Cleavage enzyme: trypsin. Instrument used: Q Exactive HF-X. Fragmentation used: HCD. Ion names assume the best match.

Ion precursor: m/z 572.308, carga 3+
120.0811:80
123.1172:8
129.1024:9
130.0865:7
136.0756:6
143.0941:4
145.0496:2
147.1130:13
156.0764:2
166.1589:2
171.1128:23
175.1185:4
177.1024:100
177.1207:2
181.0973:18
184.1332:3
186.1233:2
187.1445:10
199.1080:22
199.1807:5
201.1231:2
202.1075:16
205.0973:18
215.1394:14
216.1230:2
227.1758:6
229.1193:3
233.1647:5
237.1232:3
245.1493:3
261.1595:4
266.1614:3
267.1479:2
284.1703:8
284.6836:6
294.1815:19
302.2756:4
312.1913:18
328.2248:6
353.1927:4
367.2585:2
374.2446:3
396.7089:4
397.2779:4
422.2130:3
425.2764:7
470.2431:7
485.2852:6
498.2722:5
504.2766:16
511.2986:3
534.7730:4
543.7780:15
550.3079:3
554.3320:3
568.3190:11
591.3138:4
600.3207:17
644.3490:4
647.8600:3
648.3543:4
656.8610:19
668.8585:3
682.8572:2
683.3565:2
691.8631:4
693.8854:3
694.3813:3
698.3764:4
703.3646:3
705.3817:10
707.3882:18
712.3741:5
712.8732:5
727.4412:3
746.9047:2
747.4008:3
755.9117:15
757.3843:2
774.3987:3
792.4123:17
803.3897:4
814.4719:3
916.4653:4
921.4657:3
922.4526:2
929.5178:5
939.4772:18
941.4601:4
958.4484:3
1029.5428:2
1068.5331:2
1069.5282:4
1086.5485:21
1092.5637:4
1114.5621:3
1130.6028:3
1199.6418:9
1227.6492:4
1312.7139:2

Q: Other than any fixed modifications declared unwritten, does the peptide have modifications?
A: No modification to report.

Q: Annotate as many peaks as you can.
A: 147.1130 (y1 +K), 284.1703 (y2 +H), 511.2986 (y4 +NL), 568.3190 (y5 +G), 705.3817 (y6 +H), 353.1927 (y6 2+), 792.4123 (y7 +S), 396.7089 (y7 2+), 939.4772 (y8 +F), 470.2431 (y8 2+), 1086.5485 (y9 +F), 543.7780 (y9 2+), 1199.6418 (y10 +L), 600.3207 (y10 2+), 1312.7139 (y11 +L), 656.8610 (y11 2+), 707.3882 (y12 2+ +T), 755.9117 (y13 2+ +P), 504.2766 (y13 3+), 205.0973 (b2 +GF), 129.1024 (y1-H2O), 130.0865 (y1-NH3), 266.1614 (y2-H2O), 267.1479 (y2-NH3), 774.3987 (y7-H2O), 921.4657 (y8-H2O), 922.4526 (y8-NH3), 1068.5331 (y9-H2O), 1069.5282 (y9-NH3), 534.7730 (y9-H2O 2+), 591.3138 (y10-H2O 2+), 647.8600 (y11-H2O 2+), 648.3543 (y11-NH3 2+), 698.3764 (y12-H2O 2+), 746.9047 (y13-H2O 2+), 747.4008 (y13-NH3 2+), 498.2722 (b5-H2O), 177.1024 (a2), 171.1128 (internal-PT-CO), 181.0973 (internal-PT-H2O), 187.1445 (internal-TL-CO), 199.1080 (internal-PT), 199.1807 (internal-LL-CO), 215.1394 (internal-TL), 227.1758 (internal-LL), 233.1647 (internal-LF-CO), 261.1595 (internal-LF), 294.1815 (internal-PTL-H2O), 312.1913 (internal-PTL), 328.2248 (internal-TLL), 374.2446 (internal-LLF), 422.2130 (internal-HGNL), 425.2764 (internal-PTLL), 120.0811 (Imm-F)

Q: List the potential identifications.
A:
- GFPTLLFFSHGNLHK (99%)